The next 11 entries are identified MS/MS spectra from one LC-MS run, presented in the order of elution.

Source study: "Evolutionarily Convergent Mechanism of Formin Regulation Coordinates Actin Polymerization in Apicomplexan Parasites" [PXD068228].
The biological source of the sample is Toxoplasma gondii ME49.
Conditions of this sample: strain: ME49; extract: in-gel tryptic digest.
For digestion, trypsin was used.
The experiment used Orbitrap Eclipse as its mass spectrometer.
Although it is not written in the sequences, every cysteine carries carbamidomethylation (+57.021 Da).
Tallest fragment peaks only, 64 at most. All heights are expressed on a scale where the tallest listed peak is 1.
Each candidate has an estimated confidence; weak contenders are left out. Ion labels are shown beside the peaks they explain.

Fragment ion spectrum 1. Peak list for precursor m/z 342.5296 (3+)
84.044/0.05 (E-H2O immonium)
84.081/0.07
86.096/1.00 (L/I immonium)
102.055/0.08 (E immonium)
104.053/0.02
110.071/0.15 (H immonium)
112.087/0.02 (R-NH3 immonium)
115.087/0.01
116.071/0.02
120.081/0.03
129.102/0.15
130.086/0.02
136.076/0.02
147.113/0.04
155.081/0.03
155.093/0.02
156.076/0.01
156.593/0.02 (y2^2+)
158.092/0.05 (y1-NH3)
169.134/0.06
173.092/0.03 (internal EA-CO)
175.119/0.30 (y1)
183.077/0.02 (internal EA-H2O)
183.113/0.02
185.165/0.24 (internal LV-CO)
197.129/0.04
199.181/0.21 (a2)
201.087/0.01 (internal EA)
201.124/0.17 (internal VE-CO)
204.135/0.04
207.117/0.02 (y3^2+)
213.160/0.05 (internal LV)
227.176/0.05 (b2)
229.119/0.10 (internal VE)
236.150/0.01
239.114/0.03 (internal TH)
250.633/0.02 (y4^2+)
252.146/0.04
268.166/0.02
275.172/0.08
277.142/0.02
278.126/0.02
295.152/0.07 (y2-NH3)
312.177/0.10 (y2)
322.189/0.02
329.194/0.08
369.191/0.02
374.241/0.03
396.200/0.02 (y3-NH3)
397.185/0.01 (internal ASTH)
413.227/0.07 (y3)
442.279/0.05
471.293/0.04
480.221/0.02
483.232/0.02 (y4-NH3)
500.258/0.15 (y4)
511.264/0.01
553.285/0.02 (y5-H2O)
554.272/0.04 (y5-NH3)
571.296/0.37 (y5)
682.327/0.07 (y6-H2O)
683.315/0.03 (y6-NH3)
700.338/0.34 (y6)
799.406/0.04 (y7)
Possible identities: {"LLVEASTHR": 0.99}
PTMs: none | Calculated monoisotopic mass: 1024.5665 Da | Source protein: Uncharacterized protein (TGME49_229640, S8F075) | Taxon: Toxoplasma gondii | Precursor neutral mass: 1024.567 Da | Residues the ladder does not order: none

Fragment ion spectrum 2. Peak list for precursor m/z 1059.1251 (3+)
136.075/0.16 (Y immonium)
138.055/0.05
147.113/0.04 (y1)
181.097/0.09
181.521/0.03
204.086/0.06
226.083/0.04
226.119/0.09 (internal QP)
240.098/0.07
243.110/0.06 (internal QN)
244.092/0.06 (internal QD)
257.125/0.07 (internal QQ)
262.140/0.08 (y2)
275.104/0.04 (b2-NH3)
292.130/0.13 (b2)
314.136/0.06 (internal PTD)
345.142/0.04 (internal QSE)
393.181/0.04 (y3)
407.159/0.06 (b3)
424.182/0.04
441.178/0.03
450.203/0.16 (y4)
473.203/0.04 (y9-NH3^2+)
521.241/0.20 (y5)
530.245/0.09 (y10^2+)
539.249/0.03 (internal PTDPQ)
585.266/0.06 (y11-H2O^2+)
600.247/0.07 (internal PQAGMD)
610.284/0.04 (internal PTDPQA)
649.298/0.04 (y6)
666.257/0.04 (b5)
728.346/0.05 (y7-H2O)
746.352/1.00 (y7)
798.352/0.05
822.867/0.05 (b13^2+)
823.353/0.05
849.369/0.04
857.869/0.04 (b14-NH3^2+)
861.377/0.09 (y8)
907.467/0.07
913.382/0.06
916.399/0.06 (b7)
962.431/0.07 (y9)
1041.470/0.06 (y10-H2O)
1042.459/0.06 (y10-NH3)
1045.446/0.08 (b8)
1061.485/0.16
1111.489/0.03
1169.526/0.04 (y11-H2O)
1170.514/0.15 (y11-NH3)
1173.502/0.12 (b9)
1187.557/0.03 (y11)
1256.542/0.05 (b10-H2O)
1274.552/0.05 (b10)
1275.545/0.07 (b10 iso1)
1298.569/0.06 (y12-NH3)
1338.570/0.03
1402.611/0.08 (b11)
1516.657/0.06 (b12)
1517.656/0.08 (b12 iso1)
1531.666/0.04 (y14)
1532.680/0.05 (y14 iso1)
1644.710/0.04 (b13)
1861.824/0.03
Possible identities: {"YQDQMIHEQTQNQSEQQPTDPQAGMDK": 0.99}
PTMs: none | Calculated monoisotopic mass: 3174.3619 Da | Source protein: Inner membrane complex protein IMC2A (IMC2A, S8G6H2) | Taxon: Toxoplasma gondii | Precursor neutral mass: 3174.353 Da | Residues the ladder does not order: Y1-Q2, Q4-M5, I6-H7, S14-Q16

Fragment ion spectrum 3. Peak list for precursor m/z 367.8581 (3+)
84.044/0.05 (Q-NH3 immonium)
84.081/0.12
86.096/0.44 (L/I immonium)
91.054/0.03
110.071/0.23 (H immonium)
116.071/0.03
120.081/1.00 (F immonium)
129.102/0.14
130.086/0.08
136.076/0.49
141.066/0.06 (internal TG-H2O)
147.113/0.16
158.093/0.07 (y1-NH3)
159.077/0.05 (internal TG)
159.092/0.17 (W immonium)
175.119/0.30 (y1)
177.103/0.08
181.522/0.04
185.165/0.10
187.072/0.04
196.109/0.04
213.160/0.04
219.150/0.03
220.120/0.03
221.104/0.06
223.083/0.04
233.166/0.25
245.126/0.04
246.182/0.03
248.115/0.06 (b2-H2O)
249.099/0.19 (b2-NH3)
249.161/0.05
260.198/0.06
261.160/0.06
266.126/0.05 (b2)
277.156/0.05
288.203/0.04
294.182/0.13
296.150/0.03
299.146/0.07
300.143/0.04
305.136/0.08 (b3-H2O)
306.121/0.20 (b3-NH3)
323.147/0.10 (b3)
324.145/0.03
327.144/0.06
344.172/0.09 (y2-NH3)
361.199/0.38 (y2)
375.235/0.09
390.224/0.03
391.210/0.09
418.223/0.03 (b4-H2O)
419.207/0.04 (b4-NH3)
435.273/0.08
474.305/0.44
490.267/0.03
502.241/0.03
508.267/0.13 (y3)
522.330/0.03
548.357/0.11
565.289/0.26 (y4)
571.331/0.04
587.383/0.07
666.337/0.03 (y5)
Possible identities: {"QHGLTGFWR": 0.99}
PTMs: none | Calculated monoisotopic mass: 1100.5516 Da | Source protein: Carrier superfamily protein (TGME49_248320, A0A125YYN4) | Taxon: Toxoplasma gondii | Precursor neutral mass: 1100.552 Da | Residues the ladder does not order: Q1-H2

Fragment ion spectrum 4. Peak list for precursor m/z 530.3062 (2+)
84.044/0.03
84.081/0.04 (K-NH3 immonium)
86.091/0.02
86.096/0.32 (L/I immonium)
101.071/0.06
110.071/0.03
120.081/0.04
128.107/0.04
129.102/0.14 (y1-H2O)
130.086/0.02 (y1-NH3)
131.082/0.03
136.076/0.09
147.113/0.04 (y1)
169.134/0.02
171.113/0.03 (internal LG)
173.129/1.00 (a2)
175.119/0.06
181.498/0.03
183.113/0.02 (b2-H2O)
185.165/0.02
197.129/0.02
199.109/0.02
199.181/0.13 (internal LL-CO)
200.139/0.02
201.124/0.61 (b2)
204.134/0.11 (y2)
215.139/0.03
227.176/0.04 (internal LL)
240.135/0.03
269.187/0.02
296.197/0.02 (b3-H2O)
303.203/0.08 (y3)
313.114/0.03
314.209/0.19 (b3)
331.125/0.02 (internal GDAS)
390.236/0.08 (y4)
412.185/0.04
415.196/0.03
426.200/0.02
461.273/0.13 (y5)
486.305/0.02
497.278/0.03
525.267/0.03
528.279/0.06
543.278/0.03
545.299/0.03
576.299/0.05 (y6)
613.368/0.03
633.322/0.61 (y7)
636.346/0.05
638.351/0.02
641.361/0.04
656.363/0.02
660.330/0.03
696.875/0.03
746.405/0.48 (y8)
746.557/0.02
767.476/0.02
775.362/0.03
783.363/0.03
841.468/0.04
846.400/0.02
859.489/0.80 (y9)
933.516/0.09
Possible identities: {"TVLLGDASVGK": 0.99}
PTMs: none | Calculated monoisotopic mass: 1058.5972 Da | Source protein: Ras-related protein Rab-5C, putative (TGME49_219720, S8G8J6) | Taxon: Toxoplasma gondii | Precursor neutral mass: 1058.598 Da | Residues the ladder does not order: T1-V2

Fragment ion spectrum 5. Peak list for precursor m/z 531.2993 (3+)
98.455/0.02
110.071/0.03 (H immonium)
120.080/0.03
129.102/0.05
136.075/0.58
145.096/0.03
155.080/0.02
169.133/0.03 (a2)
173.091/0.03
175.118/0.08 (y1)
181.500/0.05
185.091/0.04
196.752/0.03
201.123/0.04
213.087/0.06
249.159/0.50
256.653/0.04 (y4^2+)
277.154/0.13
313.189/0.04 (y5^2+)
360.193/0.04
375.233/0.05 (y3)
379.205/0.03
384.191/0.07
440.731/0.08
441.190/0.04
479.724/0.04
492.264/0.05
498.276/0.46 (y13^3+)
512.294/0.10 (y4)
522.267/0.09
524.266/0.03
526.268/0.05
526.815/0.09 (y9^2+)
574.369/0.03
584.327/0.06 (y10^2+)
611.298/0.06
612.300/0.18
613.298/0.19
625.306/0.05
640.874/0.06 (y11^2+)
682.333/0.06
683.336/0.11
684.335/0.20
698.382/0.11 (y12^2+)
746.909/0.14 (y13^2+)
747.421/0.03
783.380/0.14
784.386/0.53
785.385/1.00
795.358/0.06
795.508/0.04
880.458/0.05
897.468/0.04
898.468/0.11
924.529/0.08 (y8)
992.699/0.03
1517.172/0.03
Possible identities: {"VPDLDKEGLLHISR": 0.90}
PTMs: none | Calculated monoisotopic mass: 1590.8730 Da | Source protein: S1 RNA binding domain-containing protein (TGME49_211670, A0A125YJ44) | Taxon: Toxoplasma gondii | Precursor neutral mass: 1590.876 Da | Residues the ladder does not order: E7-L9, I12-S13
Probable co-eluting peptide: YLTASAMFR (2+, m/z 530.27): b2 = 277.15, y4 = 524.27, y5 = 611.30, y6 = 682.33, y7 = 783.38

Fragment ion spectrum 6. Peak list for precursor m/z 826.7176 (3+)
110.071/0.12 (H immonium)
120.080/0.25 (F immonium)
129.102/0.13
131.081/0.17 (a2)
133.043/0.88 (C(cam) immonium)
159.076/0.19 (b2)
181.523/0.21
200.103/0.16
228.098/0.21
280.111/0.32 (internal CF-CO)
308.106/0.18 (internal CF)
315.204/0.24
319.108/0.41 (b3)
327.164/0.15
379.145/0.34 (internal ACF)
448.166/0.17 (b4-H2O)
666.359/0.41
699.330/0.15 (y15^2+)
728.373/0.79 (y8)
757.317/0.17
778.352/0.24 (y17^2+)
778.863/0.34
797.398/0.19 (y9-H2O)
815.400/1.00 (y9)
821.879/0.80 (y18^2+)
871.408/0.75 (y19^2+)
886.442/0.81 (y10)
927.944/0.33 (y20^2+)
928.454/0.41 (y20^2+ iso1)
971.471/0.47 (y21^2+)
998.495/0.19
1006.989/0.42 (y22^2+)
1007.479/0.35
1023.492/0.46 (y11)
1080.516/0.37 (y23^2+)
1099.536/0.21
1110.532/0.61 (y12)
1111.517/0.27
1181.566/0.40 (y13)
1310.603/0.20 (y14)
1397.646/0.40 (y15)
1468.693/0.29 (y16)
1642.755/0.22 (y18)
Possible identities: {"SACFASIVSSASEASHASPSASGGPR": 0.99}
PTMs: only the fixed ones | Calculated monoisotopic mass: 2477.1241 Da | Source protein: Uncharacterized protein (TGME49_320160, S8GSI0) | Taxon: Toxoplasma gondii | Precursor neutral mass: 2477.131 Da | Residues the ladder does not order: S1-A2, P19-R26

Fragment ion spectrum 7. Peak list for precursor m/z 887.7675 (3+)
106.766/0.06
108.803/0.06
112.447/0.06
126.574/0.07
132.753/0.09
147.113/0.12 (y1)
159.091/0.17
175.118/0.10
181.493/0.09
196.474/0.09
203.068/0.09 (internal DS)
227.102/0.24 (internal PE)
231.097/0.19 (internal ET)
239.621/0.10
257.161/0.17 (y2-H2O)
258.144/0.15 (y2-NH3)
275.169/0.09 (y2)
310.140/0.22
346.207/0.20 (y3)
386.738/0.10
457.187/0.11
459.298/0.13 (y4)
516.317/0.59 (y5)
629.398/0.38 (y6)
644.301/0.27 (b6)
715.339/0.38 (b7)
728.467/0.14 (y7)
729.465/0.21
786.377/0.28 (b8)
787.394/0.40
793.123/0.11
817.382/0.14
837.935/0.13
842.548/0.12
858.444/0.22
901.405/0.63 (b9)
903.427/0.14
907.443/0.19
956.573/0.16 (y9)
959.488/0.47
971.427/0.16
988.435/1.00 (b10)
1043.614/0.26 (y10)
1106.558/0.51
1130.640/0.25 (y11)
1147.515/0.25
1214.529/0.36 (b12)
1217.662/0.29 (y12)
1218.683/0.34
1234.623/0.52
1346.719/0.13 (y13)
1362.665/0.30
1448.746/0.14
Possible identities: {"RAEESAAADSPETESSSDLVIGLAQK": 0.99}
PTMs: none | Calculated monoisotopic mass: 2660.2777 Da | Source protein: histone acetyltransferase (HAT1, A0A125YLW9) | Taxon: Toxoplasma gondii | Precursor neutral mass: 2660.281 Da | Residues the ladder does not order: R1-A6, P11-E12, D18-L19
Probable co-eluting peptide: AAGDVQQFTAAAQEAAAR (2+, m/z 888.43): y1 = 175.12, b8 = 817.38, y9 = 858.44, y10 = 959.49, y11 = 1106.56, y12 = 1234.62

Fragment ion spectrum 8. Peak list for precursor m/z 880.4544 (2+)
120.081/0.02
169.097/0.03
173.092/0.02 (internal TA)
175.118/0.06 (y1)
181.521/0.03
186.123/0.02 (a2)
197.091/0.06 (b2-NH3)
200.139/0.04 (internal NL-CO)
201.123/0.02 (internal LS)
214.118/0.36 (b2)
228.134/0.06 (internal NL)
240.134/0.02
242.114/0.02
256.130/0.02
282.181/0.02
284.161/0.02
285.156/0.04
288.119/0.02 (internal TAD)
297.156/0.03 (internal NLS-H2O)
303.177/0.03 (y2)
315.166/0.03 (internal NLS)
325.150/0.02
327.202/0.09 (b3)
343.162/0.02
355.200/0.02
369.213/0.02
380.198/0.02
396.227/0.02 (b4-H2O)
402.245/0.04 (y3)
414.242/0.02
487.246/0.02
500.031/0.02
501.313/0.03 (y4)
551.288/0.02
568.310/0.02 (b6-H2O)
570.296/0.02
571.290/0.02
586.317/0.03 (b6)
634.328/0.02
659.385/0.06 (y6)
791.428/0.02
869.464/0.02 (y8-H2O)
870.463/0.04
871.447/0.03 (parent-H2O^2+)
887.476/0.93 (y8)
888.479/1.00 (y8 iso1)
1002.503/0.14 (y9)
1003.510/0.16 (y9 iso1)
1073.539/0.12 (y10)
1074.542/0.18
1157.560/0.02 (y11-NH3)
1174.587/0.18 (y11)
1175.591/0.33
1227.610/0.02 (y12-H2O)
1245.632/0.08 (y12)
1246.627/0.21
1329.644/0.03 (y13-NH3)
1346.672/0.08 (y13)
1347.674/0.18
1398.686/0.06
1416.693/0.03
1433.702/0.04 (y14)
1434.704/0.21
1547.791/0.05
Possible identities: {"VNLSTATADPMGTVVQR": 0.99}
PTMs: none | Calculated monoisotopic mass: 1758.8934 Da | Source protein: Uncharacterized protein (TGME49_231410, A0A125YYF7) | Taxon: Toxoplasma gondii | Precursor neutral mass: 1758.894 Da | Residues the ladder does not order: V1-N2, P10-M11, G12-T13

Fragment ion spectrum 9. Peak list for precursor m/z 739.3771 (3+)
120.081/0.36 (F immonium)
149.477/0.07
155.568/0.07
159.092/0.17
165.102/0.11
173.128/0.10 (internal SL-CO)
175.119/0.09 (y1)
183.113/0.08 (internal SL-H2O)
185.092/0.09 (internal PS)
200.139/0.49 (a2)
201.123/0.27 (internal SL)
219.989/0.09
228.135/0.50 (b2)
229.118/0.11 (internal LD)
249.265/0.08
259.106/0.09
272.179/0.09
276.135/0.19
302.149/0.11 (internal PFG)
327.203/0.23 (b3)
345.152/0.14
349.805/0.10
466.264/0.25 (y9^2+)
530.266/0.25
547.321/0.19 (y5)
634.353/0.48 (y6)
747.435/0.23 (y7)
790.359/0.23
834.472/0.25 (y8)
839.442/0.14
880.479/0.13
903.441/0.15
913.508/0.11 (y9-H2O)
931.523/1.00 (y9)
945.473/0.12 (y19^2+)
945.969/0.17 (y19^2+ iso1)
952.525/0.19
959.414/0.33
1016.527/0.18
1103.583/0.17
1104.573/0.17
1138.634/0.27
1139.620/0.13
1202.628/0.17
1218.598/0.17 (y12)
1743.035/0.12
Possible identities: {"NIVPFGLDAADGDPSLSATTVR": 0.90}
PTMs: none | Calculated monoisotopic mass: 2215.1121 Da | Source protein: Eukaryotic translation initiation factor 3 subunit G (TGME49_294670, A0A125YLN3) | Taxon: Toxoplasma gondii | Precursor neutral mass: 2215.109 Da | Residues the ladder does not order: N1-I2, P4-A10, D11-D13, A18-V21

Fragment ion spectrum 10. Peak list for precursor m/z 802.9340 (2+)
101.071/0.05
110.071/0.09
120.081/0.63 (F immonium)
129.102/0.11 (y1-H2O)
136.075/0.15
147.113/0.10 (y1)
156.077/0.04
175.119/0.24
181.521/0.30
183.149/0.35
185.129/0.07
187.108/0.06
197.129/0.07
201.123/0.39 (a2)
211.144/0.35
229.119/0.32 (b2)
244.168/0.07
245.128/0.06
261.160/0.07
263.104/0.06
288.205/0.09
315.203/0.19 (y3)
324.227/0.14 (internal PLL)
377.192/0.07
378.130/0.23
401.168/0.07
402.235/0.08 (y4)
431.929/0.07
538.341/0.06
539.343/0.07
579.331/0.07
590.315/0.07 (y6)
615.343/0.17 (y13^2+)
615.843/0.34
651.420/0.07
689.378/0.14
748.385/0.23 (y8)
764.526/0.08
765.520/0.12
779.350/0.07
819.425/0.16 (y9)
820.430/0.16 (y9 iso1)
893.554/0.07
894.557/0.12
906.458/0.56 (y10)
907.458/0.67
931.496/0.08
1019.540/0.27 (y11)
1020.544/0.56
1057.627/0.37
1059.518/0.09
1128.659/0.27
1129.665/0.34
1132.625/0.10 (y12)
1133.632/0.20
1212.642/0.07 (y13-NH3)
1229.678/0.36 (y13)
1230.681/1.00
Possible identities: {"DLFPLLSAGTSTSPAK": 0.99}
PTMs: none | Calculated monoisotopic mass: 1603.8457 Da | Source protein: ATP-dependent metallopeptidase HflB subfamily protein (TGME49_300020, S8ET60) | Taxon: Toxoplasma gondii | Precursor neutral mass: 1603.853 Da | Residues the ladder does not order: D1-L2, G9-T10, S11-T12, P14-A15

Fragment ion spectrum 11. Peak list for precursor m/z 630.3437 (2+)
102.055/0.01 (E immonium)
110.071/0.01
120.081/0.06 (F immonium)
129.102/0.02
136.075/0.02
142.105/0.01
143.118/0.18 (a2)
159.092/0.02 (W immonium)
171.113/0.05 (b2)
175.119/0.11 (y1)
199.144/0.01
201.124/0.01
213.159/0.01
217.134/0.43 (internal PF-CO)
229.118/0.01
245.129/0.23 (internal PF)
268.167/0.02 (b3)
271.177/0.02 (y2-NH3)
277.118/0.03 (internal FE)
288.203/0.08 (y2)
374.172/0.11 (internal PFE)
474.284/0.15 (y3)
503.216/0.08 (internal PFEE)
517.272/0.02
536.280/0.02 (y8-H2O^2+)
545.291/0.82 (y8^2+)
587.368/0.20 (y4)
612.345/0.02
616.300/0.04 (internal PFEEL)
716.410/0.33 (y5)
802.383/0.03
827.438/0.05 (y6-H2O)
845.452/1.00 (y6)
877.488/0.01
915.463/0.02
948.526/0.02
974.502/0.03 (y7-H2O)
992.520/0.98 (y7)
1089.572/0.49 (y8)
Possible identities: {"GLPFEELWLR": 0.99}
PTMs: none | Calculated monoisotopic mass: 1258.6710 Da | Source protein: Phospholipase/carboxylesterase (TGME49_254690, S8FDB7) | Taxon: Toxoplasma gondii | Precursor neutral mass: 1258.673 Da | Residues the ladder does not order: G1-L2